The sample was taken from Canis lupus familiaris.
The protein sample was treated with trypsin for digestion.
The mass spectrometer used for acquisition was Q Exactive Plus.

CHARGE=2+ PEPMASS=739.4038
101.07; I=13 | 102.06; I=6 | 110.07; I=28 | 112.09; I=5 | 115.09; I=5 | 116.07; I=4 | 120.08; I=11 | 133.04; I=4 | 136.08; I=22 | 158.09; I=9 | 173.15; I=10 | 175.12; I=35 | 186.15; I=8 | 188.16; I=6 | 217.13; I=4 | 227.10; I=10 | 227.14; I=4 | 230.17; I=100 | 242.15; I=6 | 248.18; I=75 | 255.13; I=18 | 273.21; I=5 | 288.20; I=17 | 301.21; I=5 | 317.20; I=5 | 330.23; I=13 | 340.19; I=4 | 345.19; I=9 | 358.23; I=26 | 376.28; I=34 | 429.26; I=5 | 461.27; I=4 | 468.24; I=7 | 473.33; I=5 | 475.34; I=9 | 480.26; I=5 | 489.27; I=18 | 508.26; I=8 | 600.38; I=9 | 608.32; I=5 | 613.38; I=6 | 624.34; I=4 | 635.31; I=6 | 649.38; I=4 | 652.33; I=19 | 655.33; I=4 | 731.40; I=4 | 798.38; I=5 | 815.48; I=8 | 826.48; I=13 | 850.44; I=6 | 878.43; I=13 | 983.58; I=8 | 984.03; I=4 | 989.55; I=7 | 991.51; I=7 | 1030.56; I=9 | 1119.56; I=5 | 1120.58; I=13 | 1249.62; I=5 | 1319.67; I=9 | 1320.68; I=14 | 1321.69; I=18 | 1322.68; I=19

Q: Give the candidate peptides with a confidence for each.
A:
1) (+229.16)-QMYPELQIAR (prob. 99%)

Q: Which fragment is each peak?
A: 101.07 [Imm-Q] | 102.06 [Imm-E] | 112.09 [Imm-R-17] | 136.08 [Imm-Y] | 158.09 [y(1)-17] | 175.12 [y(1)] | 230.17 [whole tag] | 330.23 [a(1)] | 340.19 [internal PEL] | 358.23 [b(1)] | 461.27 [a(2)] | 468.24 [internal PELQ] | 489.27 [b(2)] | 600.38 [y(5)] | 624.34 [a(3)] | 652.33 [b(3)] | 826.48 [y(7)] | 878.43 [b(5)] | 989.55 [y(8)] | 991.51 [b(6)] | 1119.56 [b(7)] | 1120.58 [y(9)]

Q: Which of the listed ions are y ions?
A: y1, y5, y7, y8 and y9.

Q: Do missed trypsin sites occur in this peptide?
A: No missed cleavages.

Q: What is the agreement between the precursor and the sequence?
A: The theoretical value, m/z 739.4054, yields a relative error of -2.1 ppm.

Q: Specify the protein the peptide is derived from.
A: Amyloid beta precursor like protein 1 (APLP1, A0A8P0SC03), residues 236 to 245.